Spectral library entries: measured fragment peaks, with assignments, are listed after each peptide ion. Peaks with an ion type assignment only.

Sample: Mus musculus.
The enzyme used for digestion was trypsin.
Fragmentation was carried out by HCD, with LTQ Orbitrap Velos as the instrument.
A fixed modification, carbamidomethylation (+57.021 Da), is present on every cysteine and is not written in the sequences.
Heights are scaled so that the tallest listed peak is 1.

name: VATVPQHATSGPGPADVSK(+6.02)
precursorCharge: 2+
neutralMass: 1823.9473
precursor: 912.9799
masses: [110.072, 135.122, 171.113, 226.118, 240.165, 254.149, 272.162, 353.217, 454.255, 615.313, 727.872, 833.447, 1021.542, 1092.554, 1454.734, 1455.734]
heights: [0.15, 0.11, 0.12, 0.11, 0.21, 0.83, 0.48, 0.15, 0.12, 0.38, 1.00, 0.13, 0.16, 0.19, 0.39, 0.49]
label: ["imm. H", "y1-H2O", "b2", "int. PQ", "y2", "b3-H2O", "b3", "b4-H2O", "y4", "y13²⁺", "y15²⁺", "y9", "y11", "y12", "y15", "y15 13C"]
Reliability: near certain, 99%

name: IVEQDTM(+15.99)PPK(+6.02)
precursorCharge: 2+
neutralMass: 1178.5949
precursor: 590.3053
masses: [101.071, 135.122, 153.133, 185.165, 201.124, 213.160, 229.119, 250.186, 329.229, 347.239, 410.701, 494.275, 595.322, 710.349, 838.403, 839.404, 903.449, 949.444, 967.447]
heights: [0.05, 0.06, 0.07, 1.00, 0.12, 0.27, 0.05, 0.25, 0.04, 0.96, 0.05, 0.04, 0.04, 0.14, 0.06, 0.06, 0.25, 0.05, 0.20]
label: ["imm. Q", "y1-H2O", "y1", "a2", "int. VE-CO", "b2", "int. VE", "y2", "y3-H2O", "y3", "y7-H2O²⁺", "y4", "y5", "y6", "y7", "y7 13C", "y8-CH4SO", "y8-H2O", "y8"]
Reliability: near certain, 99%